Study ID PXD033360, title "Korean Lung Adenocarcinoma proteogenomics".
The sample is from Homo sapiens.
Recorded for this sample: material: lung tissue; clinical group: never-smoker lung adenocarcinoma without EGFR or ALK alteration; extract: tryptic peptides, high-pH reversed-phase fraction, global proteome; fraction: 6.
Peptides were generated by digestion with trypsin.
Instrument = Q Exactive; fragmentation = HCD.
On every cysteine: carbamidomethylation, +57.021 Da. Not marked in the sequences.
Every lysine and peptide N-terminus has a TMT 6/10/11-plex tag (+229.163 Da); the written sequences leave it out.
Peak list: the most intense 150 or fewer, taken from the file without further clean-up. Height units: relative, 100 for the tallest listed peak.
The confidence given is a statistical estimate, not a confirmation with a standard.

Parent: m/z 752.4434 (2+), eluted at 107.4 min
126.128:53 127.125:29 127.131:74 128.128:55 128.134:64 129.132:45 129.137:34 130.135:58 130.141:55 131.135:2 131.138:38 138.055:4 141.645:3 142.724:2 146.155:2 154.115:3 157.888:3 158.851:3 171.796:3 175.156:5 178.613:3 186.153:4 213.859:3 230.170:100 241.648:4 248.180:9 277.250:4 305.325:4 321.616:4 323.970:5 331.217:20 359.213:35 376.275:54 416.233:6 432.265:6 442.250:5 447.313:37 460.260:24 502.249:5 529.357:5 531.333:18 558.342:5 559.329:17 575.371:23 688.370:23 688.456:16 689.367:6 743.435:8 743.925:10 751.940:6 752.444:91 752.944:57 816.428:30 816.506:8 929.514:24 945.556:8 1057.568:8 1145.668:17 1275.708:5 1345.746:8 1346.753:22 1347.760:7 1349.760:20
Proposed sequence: ETVEQLQAK
Conf.: confident, 99%
Other possibilities: n/a
Mods: only the fixed ones | Calculated mass: 1502.8710 Da | Mass error: +0.8 ppm | Explained intensity: 89% | Cleavages seen: 8 of 8 | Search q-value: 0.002 | Protein match: Protein FAM76B (FAM76B, Q5HYJ3) | Residues: 304-312 | Organism: Homo sapiens | Precursor neutral mass: 1502.872 Da
Matched peaks: y1 376.275, y2 447.313, y3 575.371, y4 688.456, y5 816.506, y6 945.556, y8 1145.668, b1 359.213, b2 460.260, b3 559.329, b4 688.370, b5 816.428, b6 929.514, b7 1057.568, y3-NH3 558.342, b2-H2O 442.250, a1 331.217, a2 432.265, a3 531.333, precursor-H2O 2+ 743.435, precursor-NH3 2+ 743.925, precursor 2+ 752.444, tag ion 230.170, tag reporter 126.128, tag reporter 127.125, tag reporter 127.131, tag reporter 128.128, tag reporter 128.134, tag reporter 129.132, tag reporter 129.137, tag reporter 130.135, tag reporter 130.141, tag reporter 131.135, tag reporter 131.138, b4 isotope 689.367, precursor 2+ isotope 752.944